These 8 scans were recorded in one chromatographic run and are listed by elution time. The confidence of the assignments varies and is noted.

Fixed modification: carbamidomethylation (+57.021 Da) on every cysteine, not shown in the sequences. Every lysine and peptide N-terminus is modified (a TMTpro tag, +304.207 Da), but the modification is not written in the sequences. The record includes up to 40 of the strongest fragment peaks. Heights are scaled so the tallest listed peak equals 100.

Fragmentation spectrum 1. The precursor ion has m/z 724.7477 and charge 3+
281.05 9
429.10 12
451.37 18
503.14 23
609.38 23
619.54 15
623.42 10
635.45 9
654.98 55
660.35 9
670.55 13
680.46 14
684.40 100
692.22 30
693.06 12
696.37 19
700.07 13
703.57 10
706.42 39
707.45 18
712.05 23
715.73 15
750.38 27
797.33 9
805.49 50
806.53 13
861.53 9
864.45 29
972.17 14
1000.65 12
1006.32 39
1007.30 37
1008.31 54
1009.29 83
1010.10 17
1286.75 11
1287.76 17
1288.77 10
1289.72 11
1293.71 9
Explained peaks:
y1 +K 451.37
y4 +PEQ 805.49
y5++ +K 619.54
y6++ +A 654.98
y7++ +N 712.05
b3 +AMQ 635.45
b4 +N[+0.9840] 750.38
b5 +N 864.45
b7++ +AK 684.40
b9++ +PE 797.33
b10++ +Q 861.53
y4 M+1 806.53
Proposed peptide: AMQN[+0.9840]NAKPEQK (confidence 90%) or AMQNN[+0.9840]AKPEQK (confidence 5%)
Calculated mass: 2171.2190 Da | Matched intensity: 38% | Backbone bonds with an ion: 7 of 10 | Protein: Proteasomal ubiquitin receptor ADRM1 (ADRM1, Q16186)

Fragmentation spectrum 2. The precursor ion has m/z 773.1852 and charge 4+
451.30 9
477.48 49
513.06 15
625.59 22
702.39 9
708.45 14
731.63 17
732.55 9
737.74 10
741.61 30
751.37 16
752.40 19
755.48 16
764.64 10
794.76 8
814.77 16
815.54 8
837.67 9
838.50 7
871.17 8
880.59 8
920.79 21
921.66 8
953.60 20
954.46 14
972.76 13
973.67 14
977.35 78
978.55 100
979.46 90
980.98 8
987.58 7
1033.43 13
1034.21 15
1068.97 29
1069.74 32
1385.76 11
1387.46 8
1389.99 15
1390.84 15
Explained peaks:
y1 +K 451.30
y8++ 814.77
y10++ +PD 920.79
y12++ +PQ 1033.43
y13++ +A 1068.97
b1 +K 737.74
b3 +TD 953.60
b3++ 477.48
b4++ +A 513.06
b6++ +PQ 625.59
b8++ +PD 731.63
b11+++ +VKE 708.45
y14+++ or b12+++ 751.37
b3 M+1 954.46
Proposed peptide: KTDAPQPDVKEEEEEK as its M+1 isotope (confidence 99%)
Calculated mass: 3087.7082 Da | Matched intensity: 33% | Backbone bonds with an ion: 7 of 15 | Protein: Calnexin (CANX, P27824)

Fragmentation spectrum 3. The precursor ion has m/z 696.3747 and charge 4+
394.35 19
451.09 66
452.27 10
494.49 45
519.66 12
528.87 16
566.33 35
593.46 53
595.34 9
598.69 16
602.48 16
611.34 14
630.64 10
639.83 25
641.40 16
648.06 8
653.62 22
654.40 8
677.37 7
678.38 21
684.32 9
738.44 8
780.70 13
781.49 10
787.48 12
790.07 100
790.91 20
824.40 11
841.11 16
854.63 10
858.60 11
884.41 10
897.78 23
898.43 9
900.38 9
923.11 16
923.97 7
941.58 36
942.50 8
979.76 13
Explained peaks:
y2 +DK 566.33
y4 +EE 824.40
y11++ 790.07
y12++ +E 854.63
y13++ +S 897.78
y14++ +S 941.58
b3 +IIA 602.48
b5 +NA 787.48
b7++ +LS 494.49
b14++ 858.60
b15++ +E 923.11
b16++ +I 979.76
y3-NH3 678.38
Proposed peptide: IIANALSSEPACLAEIEEDK as its M+1 isotope (confidence 90%)
Calculated mass: 2780.4763 Da | Matched intensity: 45% | Backbone bonds with an ion: 10 of 19 | Protein: DNA-dependent protein kinase catalytic subunit (PRKDC, P78527)

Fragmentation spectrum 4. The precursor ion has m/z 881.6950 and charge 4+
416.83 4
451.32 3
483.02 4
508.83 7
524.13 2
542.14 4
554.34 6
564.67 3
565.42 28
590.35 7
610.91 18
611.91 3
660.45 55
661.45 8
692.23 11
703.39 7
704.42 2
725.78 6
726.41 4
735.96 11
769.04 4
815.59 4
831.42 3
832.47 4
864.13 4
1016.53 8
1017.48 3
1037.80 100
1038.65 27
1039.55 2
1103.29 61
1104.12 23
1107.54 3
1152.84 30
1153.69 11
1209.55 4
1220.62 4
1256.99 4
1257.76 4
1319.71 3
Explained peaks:
y19++ 1037.80
y19+++ 692.23
y20++ +M 1103.29
y20+++ 735.96
y21++ +V 1152.84
b3 +DAV 590.35
b4 +L 703.39
b5 +E 832.47
b7 +DC 1107.54
b8 +L 1220.62
b8++ 610.91
b9 +V 1319.71
b9++ 660.45
b4 M+1 704.42
Proposed peptide: DAVLEDCLVMPDQEIVFPLDMGIVGHVAH (confidence 90%)
Calculated mass: 3522.7522 Da | Matched intensity: 64% | Backbone bonds with an ion: 7 of 28 | Protein: Rod cGMP-specific 3',5'-cyclic phosphodiesterase subunit alpha (PDE6A, P16499)

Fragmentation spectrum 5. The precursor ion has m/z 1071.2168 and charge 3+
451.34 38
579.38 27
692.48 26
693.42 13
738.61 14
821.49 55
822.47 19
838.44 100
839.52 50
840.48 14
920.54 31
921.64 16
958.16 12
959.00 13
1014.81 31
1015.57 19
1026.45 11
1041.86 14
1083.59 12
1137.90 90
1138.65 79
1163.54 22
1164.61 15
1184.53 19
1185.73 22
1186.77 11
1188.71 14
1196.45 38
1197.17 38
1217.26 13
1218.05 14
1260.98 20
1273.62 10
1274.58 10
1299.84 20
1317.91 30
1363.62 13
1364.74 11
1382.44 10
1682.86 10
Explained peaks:
y1 +K 451.34
y2 +Q 579.38
y3 +L 692.48
y4 +E 821.49
y5 +V 920.54
y6 +Y 1083.59
y7 +T 1184.53
b5 838.44
b8 +PEV 1163.54
b10 +AE 1363.62
b14++ 958.16
b15++ +I 1014.81
b18++ +TYV 1196.45
b19++ +E 1260.98
y3 M+1 693.42
y4 M+1 822.47
b5 M+1 839.52
y5 M+1 921.64
b8 M+1 1164.61
b10 M+1 1364.74
Proposed peptide: GN[+0.9840]FTLPEVAECFDEITYVELQK (confidence 90%)
Calculated mass: 3210.6292 Da | Matched intensity: 56% | Backbone bonds with an ion: 11 of 21 | Protein: Heterogeneous nuclear ribonucleoprotein U (HNRNPU, Q00839)

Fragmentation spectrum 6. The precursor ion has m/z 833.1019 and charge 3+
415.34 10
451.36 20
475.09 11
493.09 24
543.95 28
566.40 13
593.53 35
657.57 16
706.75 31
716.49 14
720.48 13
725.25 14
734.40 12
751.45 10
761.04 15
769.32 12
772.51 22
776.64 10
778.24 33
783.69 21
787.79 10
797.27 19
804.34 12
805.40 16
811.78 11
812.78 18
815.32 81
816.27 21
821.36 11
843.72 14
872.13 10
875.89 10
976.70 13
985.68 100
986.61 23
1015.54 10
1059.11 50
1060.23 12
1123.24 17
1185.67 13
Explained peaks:
b4 716.49
b7 +LAD 1015.54
b9 +AV 1185.67
b9++ 593.53
b13++ 843.72
b14++ +G 872.13
b16++ +NL 985.68
b17++ +F 1059.11
b18++ +Q 1123.24
b16-H2O++ 976.70
Proposed peptide: QVIALADAVEENQGNLFQSF (confidence 60%) or something unlisted (confidence 40%)

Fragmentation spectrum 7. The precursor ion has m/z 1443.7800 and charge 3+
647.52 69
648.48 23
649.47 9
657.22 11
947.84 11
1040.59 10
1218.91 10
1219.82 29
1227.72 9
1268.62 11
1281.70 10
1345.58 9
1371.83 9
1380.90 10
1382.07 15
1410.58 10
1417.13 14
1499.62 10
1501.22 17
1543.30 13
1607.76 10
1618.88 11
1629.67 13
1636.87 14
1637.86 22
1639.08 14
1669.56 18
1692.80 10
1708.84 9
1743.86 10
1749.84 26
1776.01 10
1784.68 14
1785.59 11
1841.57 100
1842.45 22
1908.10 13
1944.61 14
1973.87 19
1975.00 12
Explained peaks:
y3 +PVK 647.52
y28++ 1629.67
y30++ +TG 1708.84
b15 1973.87
b31++ 1784.68
y3 M+1 648.48
b15 M+1 1975.00
Proposed peptide: YTLNDTGLLGDDVEYAPLTVSVIVQDEGVDAIPVK as its M+2 isotope (confidence 45%) or YTLN[+0.9840]DTGLLGDDVEYAPLTVSVIVQDEGVDAIPVK as its M+1 isotope (confidence 15%) or something unlisted (confidence 40%)

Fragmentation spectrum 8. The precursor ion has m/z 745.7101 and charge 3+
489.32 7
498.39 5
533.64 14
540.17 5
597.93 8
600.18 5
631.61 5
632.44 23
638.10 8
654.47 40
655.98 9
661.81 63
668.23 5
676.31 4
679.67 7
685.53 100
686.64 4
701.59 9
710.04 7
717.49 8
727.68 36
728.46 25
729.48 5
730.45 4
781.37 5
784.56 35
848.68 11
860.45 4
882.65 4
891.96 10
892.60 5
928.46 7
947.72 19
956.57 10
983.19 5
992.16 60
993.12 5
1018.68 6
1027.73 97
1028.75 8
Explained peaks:
y5 540.17
y6 +Q 668.23
y8 +FL 928.46
b8++ 597.93
b9++ +L 654.47
b10++ +F 727.68
b11++ +L 784.56
b12++ +Q 848.68
b13++ +S 891.96
b14++ +E 956.57
b15++ +A 992.16
b16++ +A 1027.73
b3-H2O 632.44
b14-H2O++ 947.72
Proposed peptide: SEEMTLAQLFLQSEAAY (confidence 90%)
Calculated mass: 2234.1101 Da | Matched intensity: 52% | Backbone bonds with an ion: 9 of 16 | Protein: V-type proton ATPase 116 kDa subunit a 1 (ATP6V0A1, Q93050)

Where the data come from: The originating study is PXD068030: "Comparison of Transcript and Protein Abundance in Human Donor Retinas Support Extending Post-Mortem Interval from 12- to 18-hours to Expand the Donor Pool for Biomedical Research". Origin (species): Homo sapiens. Sample details: material: retina (macular punch inferior to fovea); mixed in multiplex: post-mortem interval 12 h and 18 h, 7 donors; fraction: high pH fraction 26% acetonitrile. enzyme=trypsin. Measured on Orbitrap Eclipse (CID). Expect fragment mass errors of up to 0.5 m/z.